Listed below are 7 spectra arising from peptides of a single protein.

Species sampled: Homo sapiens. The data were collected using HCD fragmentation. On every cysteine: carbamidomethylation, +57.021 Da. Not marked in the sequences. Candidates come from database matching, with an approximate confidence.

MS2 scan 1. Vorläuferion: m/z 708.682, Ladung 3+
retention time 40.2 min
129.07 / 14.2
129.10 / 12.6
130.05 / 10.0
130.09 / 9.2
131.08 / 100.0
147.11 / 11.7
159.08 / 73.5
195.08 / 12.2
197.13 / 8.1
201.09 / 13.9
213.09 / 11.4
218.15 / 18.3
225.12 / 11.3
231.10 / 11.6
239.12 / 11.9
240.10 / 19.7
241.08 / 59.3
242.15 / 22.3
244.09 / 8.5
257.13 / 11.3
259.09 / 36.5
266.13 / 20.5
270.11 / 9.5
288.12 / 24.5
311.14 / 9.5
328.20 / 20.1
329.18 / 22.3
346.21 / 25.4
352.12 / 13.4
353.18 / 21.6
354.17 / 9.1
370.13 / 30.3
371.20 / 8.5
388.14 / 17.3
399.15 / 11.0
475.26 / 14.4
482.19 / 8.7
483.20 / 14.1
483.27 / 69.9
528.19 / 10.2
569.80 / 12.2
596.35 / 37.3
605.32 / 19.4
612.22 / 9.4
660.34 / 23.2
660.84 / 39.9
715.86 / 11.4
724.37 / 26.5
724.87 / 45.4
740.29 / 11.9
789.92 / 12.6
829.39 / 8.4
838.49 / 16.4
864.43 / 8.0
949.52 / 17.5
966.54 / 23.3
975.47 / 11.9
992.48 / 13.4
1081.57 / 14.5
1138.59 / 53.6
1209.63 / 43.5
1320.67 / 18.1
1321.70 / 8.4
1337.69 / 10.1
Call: SAEEELQQAGDQELLHQAK
Match probability: 0.99
Marked peaks: 129.07 (int(AG)), 129.10 (y_1-H2O), 130.09 (y_1-NH3), 131.08 (a_2), 147.11 (y_1), 159.08 (b_2), 201.09 (int(AE)), 218.15 (y_2), 231.10 (int(EE-CO)), 241.08 (int(EE-H2O)), 242.15 (int(LQ)), 244.09 (int(DQ)), 257.13 (int(QQ)), 259.09 (int(EE)), 266.13 (int(HQ)), 270.11 (b_3-H2O), 288.12 (b_3), 328.20 (y_3-H2O), 329.18 (y_3-NH3), 346.21 (y_3), 353.18 (int(ELQ-H2O)), 370.13 (int(EEE-H2O)), 371.20 (int(ELQ)), 388.14 (int(EEE)), 399.15 (b_4-H2O), 475.26 (y_8-NH3++), 483.27 (y_4), 528.19 (b_5-H2O), 569.80 (y_10++), 596.35 (y_5), 605.32 (y_11++), 660.34 (y_12-H2O++), 660.84 (y_12-NH3++), 724.37 (y_13-H2O++), 724.87 (y_13-NH3++), 789.92 (y_14++), 838.49 (y_7), 949.52 (y_8-NH3), 966.54 (y_8), 1081.57 (y_9), 1138.59 (y_10), 1209.63 (y_11), 1320.67 (y_12-NH3), 1337.69 (y_12)

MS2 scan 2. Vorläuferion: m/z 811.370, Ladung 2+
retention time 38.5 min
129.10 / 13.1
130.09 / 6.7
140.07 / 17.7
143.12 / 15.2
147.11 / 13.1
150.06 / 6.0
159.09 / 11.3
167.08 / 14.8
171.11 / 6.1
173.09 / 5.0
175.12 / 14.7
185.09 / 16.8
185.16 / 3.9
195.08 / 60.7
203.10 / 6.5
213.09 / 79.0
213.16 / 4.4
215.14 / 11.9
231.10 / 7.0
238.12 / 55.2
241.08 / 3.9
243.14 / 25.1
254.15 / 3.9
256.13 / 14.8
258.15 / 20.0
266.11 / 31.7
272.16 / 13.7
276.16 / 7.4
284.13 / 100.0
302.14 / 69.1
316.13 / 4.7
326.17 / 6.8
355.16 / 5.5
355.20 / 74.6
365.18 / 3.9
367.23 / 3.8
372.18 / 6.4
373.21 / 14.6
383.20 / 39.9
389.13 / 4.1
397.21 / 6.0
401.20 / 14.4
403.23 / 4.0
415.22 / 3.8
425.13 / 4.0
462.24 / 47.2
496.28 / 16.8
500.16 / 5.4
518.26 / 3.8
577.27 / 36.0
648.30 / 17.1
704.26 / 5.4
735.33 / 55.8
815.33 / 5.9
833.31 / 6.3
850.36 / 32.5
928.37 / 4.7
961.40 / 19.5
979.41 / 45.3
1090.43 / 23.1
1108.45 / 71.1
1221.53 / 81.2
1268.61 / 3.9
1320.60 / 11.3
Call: ETAVLEEDSADWEK
Match probability: 0.99
Marked peaks: 129.10 (y_1-H2O), 130.09 (y_1-NH3), 143.12 (int(AV-CO)), 147.11 (y_1), 159.09 (imm W), 171.11 (int(AV)), 173.09 (int(TA)), 185.16 (int(VL-CO)), 203.10 (a_2), 213.09 (b_2-H2O), 213.16 (int(VL)), 215.14 (int(LE-CO)), 231.10 (b_2), 243.14 (int(LE)), 254.15 (int(TAV-H2O)), 258.15 (y_2-H2O), 272.16 (int(TAV)), 276.16 (y_2), 284.13 (b_3-H2O), 302.14 (b_3), 316.13 (int(WE)), 372.18 (int(LEE)), 373.21 (a_4), 383.20 (b_4-H2O), 389.13 (int(DSAD)), 401.20 (b_4), 462.24 (y_3), 496.28 (b_5-H2O), 577.27 (y_4), 648.30 (y_5), 735.33 (y_6), 850.36 (y_7), 961.40 (y_8-H2O), 979.41 (y_8), 1090.43 (y_9-H2O), 1108.45 (y_9), 1221.53 (y_10), 1320.60 (y_11)

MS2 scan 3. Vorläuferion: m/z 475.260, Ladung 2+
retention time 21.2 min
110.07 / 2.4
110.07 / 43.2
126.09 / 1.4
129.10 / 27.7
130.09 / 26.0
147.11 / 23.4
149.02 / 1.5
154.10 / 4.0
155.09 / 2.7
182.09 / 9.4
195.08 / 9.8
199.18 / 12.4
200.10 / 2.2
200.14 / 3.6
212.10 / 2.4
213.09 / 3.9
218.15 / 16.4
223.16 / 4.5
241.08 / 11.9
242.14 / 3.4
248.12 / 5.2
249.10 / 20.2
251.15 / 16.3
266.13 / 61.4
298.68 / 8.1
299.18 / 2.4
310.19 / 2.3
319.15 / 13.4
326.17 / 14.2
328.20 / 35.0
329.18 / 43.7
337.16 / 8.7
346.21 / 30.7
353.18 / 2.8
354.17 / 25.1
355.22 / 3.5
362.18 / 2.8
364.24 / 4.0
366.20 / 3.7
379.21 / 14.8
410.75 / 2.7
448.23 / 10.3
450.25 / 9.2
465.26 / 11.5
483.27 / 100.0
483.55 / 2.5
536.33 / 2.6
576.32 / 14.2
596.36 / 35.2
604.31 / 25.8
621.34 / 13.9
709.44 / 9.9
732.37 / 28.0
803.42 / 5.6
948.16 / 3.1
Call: [Gln->pyro-Glu]-QELLHQAK
Match probability: 0.99
Marked peaks: 110.07 (imm H), 129.10 (y_1-H2O), 130.09 (y_1-NH3), 147.11 (y_1), 200.10 (int(QA)), 200.14 (y_2-H2O), 213.09 (a_2), 218.15 (y_2), 223.16 (int(LH-CO)), 241.08 (b_2), 242.14 (y_4++), 251.15 (int(LH)), 266.13 (int(HQ)), 298.68 (y_5++), 326.17 (a_3), 328.20 (y_3-H2O), 329.18 (y_3-NH3), 337.16 (int(HQA)), 346.21 (y_3), 354.17 (b_3), 355.22 (y_6++), 364.24 (int(LLH)), 379.21 (int(LHQ)), 450.25 (int(LHQA)), 465.26 (y_4-H2O), 483.27 (y_4), 576.32 (a_5), 596.36 (y_5), 604.31 (b_5), 709.44 (y_6), 732.37 (b_6), 803.42 (b_7)

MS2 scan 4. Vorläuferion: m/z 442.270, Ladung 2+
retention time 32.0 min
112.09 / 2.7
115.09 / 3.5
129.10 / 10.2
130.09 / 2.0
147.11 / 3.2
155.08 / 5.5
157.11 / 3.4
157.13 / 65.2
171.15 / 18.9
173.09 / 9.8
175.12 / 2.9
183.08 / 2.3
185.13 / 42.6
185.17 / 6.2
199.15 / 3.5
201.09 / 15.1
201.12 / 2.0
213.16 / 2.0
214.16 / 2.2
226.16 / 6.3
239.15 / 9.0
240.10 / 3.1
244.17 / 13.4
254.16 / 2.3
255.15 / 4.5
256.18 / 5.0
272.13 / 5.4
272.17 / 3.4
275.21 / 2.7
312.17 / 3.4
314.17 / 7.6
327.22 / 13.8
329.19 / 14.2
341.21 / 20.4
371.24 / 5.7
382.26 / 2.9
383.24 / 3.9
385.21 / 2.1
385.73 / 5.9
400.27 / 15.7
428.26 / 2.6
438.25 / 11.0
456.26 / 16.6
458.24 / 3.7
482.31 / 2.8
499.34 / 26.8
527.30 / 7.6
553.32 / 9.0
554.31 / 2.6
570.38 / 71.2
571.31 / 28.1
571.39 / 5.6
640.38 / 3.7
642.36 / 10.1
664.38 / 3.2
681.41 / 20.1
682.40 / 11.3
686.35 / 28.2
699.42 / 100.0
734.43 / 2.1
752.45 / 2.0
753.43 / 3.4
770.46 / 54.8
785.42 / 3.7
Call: LAEAVRPK
Match probability: 0.90
Marked peaks: 112.09 (imm R-NH3), 129.10 (y_1-H2O), 130.09 (y_1-NH3), 147.11 (y_1), 157.13 (a_2), 173.09 (int(AE-CO)), 183.08 (int(AE-H2O)), 185.13 (b_2), 201.09 (int(AE)), 226.16 (y_2-H2O), 244.17 (y_2), 256.18 (int(VR)), 272.13 (int(AEA)), 314.17 (b_3), 327.22 (int(AVR)), 341.21 (y_6-H2O++), 382.26 (y_3-H2O), 383.24 (y_3-NH3), 385.21 (b_4), 385.73 (y_7++), 400.27 (y_3), 456.26 (int(EAVR)), 482.31 (y_4-NH3), 499.34 (y_4), 570.38 (y_5), 640.38 (b_6), 681.41 (y_6-H2O), 699.42 (y_6), 752.45 (y_7-H2O), 753.43 (y_7-NH3), 770.46 (y_7)

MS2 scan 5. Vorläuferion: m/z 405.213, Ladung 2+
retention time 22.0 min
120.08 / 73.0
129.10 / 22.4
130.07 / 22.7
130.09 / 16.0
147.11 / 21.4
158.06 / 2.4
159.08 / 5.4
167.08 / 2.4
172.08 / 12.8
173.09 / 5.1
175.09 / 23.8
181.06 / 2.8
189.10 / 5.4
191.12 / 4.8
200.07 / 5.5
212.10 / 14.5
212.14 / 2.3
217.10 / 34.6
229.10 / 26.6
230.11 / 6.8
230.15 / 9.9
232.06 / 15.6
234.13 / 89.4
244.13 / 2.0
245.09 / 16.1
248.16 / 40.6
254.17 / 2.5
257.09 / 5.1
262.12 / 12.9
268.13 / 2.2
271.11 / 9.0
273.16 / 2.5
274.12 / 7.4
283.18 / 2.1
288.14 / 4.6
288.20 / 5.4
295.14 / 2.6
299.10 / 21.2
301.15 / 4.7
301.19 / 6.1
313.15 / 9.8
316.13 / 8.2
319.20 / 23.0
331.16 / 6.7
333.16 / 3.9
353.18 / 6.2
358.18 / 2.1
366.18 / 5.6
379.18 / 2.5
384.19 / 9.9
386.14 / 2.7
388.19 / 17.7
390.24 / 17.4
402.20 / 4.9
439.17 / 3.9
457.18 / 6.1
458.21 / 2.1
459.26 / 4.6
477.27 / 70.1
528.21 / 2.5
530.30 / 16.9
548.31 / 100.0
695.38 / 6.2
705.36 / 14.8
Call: NFASAATK
Match probability: 0.99
Marked peaks: 120.08 (imm F), 129.10 (y_1-H2O), 130.09 (y_1-NH3), 147.11 (y_1), 159.08 (int(AS)), 173.09 (int(AT)), 212.10 (int(ASA-H2O)), 230.11 (int(ASA)), 230.15 (y_2-H2O), 234.13 (a_2), 244.13 (int(AAT)), 245.09 (b_2-NH3), 248.16 (y_2), 262.12 (b_2), 301.15 (int(ASAA)), 301.19 (y_3-H2O), 316.13 (b_3-NH3), 319.20 (y_3), 331.16 (int(SAAT)), 333.16 (b_3), 390.24 (y_4), 459.26 (y_5-H2O), 477.27 (y_5), 530.30 (y_6-H2O), 548.31 (y_6), 695.38 (y_7)

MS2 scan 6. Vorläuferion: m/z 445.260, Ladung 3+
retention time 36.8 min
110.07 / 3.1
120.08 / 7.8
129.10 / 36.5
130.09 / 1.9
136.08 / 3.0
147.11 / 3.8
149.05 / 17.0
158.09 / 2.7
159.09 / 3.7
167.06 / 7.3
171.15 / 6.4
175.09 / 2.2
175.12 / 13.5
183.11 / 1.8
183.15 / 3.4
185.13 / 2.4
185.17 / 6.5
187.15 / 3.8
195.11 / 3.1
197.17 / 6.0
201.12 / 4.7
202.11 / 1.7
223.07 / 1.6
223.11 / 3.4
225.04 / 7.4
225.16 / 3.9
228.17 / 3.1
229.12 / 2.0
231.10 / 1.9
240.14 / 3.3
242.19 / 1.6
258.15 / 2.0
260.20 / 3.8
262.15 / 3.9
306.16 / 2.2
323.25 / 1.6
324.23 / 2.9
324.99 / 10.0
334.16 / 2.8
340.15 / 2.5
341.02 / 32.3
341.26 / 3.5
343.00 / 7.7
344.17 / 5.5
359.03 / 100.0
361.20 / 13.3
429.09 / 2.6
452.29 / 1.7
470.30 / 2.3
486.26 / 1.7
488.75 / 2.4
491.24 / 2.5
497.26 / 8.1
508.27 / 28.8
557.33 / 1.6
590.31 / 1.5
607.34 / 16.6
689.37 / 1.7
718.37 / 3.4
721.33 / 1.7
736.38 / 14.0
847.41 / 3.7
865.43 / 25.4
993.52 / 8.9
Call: KLVKEEVFWR
Match probability: 0.99
Marked peaks: 120.08 (imm F), 158.09 (y_1-NH3), 159.09 (imm W), 175.12 (y_1), 225.16 (b_2-NH3), 242.19 (b_2), 323.25 (b_3-H2O), 324.23 (b_3-NH3), 341.26 (b_3), 344.17 (y_2-NH3), 361.20 (y_2), 470.30 (int(LVKE)), 486.26 (int(VKEE)), 488.75 (y_7-NH3++), 491.24 (y_3-NH3), 497.26 (y_7++), 508.27 (y_3), 590.31 (y_4-NH3), 607.34 (y_4), 718.37 (y_5-H2O), 736.38 (y_5), 847.41 (y_6-H2O), 865.43 (y_6), 993.52 (y_7)

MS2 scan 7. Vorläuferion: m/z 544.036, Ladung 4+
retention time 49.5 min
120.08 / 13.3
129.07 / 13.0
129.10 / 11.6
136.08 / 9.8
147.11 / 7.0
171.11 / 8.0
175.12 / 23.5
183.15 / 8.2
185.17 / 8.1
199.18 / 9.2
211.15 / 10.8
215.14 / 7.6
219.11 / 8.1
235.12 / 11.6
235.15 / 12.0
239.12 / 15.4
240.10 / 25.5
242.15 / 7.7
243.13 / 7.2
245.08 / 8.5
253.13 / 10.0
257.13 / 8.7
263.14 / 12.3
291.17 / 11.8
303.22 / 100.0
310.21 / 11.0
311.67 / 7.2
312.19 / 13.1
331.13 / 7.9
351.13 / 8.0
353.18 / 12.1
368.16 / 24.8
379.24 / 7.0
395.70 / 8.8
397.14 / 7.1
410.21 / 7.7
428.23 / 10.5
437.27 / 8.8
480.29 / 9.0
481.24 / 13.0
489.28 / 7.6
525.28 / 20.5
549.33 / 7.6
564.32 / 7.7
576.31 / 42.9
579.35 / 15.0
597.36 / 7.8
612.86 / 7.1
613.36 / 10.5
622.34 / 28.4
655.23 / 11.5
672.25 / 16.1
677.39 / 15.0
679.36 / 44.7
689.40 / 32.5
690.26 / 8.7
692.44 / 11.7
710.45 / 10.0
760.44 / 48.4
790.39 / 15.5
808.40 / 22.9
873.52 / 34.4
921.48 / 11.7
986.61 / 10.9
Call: TNDEETIQQQILALSADKR
Match probability: 0.99
Marked peaks: 175.12 (y_1), 303.22 (y_2), 331.13 (b_3), 437.27 (y_8++), 489.28 (y_4), 549.33 (y_10-NH3++), 576.31 (y_5), 612.86 (y_11-H2O++), 613.36 (y_11-NH3++), 672.25 (b_6-H2O), 677.39 (y_12-NH3++), 689.40 (y_6), 690.26 (b_6), 760.44 (y_7), 873.52 (y_8), 986.61 (y_9)

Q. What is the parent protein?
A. Synapse-associated protein 1 (SYAP1, Q96A49).

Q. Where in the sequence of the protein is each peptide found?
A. SAEEELQQAGDQELLHQAK (37-55), QELLHQAK (48-55), NFASAATK (63-70), TNDEETIQQQILALSADKR (130-148), KLVKEEVFWR (191-200), LAEAVRPK (240-247), ETAVLEEDSADWEK (305-318).

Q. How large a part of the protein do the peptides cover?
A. Covered residues: 78/352 (22%).